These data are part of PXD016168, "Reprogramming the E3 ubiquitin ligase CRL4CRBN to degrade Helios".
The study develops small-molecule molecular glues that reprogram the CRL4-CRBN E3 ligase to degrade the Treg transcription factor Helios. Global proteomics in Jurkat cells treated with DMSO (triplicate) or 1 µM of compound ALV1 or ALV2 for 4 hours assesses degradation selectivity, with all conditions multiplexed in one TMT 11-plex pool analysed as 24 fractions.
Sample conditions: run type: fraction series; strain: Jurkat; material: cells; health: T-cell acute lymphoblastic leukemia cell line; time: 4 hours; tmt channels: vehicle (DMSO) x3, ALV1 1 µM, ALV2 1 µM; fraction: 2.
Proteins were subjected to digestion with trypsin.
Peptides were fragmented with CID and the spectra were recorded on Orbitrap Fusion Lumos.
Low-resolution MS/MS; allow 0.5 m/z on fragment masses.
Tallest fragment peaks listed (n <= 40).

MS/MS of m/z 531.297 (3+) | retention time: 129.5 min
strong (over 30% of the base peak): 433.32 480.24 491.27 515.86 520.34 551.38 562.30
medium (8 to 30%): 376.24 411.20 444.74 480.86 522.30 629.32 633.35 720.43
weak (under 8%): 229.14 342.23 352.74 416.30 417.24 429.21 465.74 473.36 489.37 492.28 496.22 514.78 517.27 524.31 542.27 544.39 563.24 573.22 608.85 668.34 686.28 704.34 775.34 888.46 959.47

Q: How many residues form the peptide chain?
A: 11 residues long.

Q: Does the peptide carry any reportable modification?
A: Yes. Reportable: a TMT 6/10/11-plex tag on the N-terminus and a TMT 6/10/11-plex tag on K11.

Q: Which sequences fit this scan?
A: (tmt)-MADDLLAAADK(tmt) (99%)

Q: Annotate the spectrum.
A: 352.74 y(5)++, 376.24 y(1)+, 444.74 b(6)++, 465.74 y(7)++, 473.36 y(2)-H2O+, 480.24 b(7)++, 491.27 y(2)+, 492.28 y(2)+ isotope, 515.86 b(8)++, 542.27 b(9)-H2O++, 544.39 y(3)-H2O+, 551.38 b(9)++, 562.30 y(3)+, 563.24 y(3)+ isotope, 608.85 b(10)++, 633.35 y(4)+, 704.34 y(5)+, 775.34 b(5)+, 888.46 b(6)+, 959.47 b(7)+

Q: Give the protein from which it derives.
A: Speckle-type POZ protein (SPOP, O43791), residues 269 to 279.